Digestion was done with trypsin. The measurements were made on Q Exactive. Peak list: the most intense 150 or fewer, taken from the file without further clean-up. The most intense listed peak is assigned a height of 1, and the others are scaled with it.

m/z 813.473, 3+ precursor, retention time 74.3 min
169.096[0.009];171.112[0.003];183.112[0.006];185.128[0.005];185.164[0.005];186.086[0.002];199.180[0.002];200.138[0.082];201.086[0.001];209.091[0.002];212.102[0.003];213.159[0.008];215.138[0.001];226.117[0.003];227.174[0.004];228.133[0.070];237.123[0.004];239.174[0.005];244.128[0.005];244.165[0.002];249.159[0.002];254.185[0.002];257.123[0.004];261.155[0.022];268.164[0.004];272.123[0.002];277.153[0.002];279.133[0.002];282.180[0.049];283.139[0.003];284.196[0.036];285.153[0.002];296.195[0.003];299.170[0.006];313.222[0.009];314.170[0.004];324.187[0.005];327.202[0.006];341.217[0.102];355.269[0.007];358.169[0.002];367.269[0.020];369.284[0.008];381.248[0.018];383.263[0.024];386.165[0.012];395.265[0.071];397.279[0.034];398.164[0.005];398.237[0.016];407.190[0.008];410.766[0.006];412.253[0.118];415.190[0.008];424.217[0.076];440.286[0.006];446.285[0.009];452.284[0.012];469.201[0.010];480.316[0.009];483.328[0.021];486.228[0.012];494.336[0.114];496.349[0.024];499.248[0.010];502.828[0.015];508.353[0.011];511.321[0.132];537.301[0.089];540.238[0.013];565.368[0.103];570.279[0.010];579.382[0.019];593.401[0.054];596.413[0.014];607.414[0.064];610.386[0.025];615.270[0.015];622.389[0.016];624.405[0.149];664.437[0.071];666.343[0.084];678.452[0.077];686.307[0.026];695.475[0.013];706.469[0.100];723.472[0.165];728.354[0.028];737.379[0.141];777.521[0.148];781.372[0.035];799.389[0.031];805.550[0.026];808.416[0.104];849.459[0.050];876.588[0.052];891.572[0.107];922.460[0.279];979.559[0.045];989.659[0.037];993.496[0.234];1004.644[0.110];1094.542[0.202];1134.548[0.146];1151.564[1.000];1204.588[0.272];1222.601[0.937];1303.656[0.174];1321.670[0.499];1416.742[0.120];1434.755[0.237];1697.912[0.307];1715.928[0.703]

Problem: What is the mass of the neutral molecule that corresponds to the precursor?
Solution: Applying (m/z − 1.00728) × 3 yields 2437.397 Da.

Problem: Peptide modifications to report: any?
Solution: No modification to report.

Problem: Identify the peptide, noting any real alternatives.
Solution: NILAVIVPALLVAGTANAAEIYNK
Match probability: 99%

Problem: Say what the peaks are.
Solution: 261.155: y2 | 424.217: y3 | 537.301: y4 | 666.343: y5 | 737.379: y6 | 808.416: y7 | 922.460: y8 | 993.496: y9 | 1094.542: y10 | 1151.564: y11 | 1222.601: y12 | 1321.670: y13 | 1434.755: y14 | 1715.928: y17 | 228.133: b2 | 341.217: b3 | 412.253: b4 | 511.321: b5 | 624.405: b6 | 723.472: b7 | 1004.644: b10 | 244.128: y2-NH3 | 407.190: y3-NH3 | 1134.548: y11-NH3 | 1204.588: y12-H2O | 1303.656: y13-H2O | 1416.742: y14-H2O | 1697.912: y17-H2O | 849.459: y17-H2O++ | 324.187: b3-NH3 | 200.138: a2 | 313.222: a3 | 483.328: a5 | 596.413: a6 | 695.475: a7 | 169.096: PA internal | 171.112: AV internal | 185.128: LA internal | 185.164: VI-CO internal | 186.086: AN internal | 199.180: IL-CO internal | 201.086: AE internal | 213.159: VI internal | 227.174: IL internal | 249.159: IY-CO internal | 257.123: ANA internal | 268.164: VPA internal | 272.123: AAE internal | 277.153: IY internal | 282.180: PAL internal | 284.196: LAV internal | 314.170: AEI internal | 358.169: TANA internal | 381.248: IVPA internal | 383.263: AVIV internal | 386.165: NAAE internal | 395.265: PALL internal | 397.279: ILAV internal | 565.368: PALLVA internal

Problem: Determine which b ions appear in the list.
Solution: b2, b3, b4, b5, b6, b7 and b10.

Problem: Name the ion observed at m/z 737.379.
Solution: The ion observed at m/z 737.379 is y6. It represents the last 6 residues (AEIYNK), charge 1+.